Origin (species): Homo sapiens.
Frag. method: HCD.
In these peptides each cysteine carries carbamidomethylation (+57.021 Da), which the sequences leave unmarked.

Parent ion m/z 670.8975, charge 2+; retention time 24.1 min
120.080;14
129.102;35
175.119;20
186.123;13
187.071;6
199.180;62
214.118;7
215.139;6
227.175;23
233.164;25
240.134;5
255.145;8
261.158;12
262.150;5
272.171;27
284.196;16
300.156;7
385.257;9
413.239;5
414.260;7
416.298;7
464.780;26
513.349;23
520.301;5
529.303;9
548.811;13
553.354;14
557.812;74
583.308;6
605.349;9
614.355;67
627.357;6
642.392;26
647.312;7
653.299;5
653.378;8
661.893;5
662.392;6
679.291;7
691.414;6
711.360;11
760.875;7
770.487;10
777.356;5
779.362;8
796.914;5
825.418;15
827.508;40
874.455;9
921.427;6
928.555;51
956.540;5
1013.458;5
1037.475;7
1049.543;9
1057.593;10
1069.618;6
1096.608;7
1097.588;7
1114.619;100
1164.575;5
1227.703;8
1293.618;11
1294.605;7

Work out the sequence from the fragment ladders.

The precursor appears at m/z 670.8975 with charge 2+; its neutral mass is 1339.780 Da.

The y-ion series, read from the C-terminus, with a start of 19.018 (water plus a proton):
y1 175.119: +156.101 = R
y2 272.171: +97.052 = P
y3 385.257: +113.086 = L/I
y4 513.349: +128.092 = K
y5 642.392: +129.043 = E
y6 770.487: +128.095 = K
y7 827.508: +57.021 = G
y8 928.555: +101.047 = T
y9 1057.593: +129.038 = E
y10 1114.619: +57.026 = G
y11 1227.703: +113.084 = L/I
MH+ minus the last y ion: 113.08 = L/I

Reading the b ions from the N-terminus, with a proton (1.007) as the start:
b2 227.175: +226.168 = tentatively L/I + L/I
b3 284.196: +57.021 = G
b4 413.239: +129.043 = E
b 956.540: +543.301 = an unresolved gap
b 1069.618: +113.078 = L/I
Last b -> MH+ - H2O (whole peptide): 253.16 = possibly P + R (order not shown)

The match is the peptide LLGETGKEKLPR. Its calculated mass is 1339.782 Da. Note that the steps do not separate L from I.

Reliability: almost certain, 99%
Explained peaks:
1114.619  y10
557.812  y10²⁺
614.355  y11²⁺
199.180  a2
928.555  y8
827.508  y7
272.171  y2
464.780  y8²⁺
642.392  y5
227.175  b2
513.349  y4
175.119  y1
284.196  b3
186.123  GK internal
548.811  y10-H2O²⁺
770.487  y6
1057.593  y9
605.349  y11-H2O²⁺
529.303  y9²⁺
385.257  y3
255.145  y2-NH3
1227.703  y11
300.156  LGE internal
1096.608  y10-H2O
414.260  y7²⁺
1097.588  y10-NH3
662.392  precursor-H2O²⁺+i
1069.618  b10
187.071  GE internal
413.239  b4
661.893  precursor-H2O²⁺
956.540  b9
520.301  y9-H2O²⁺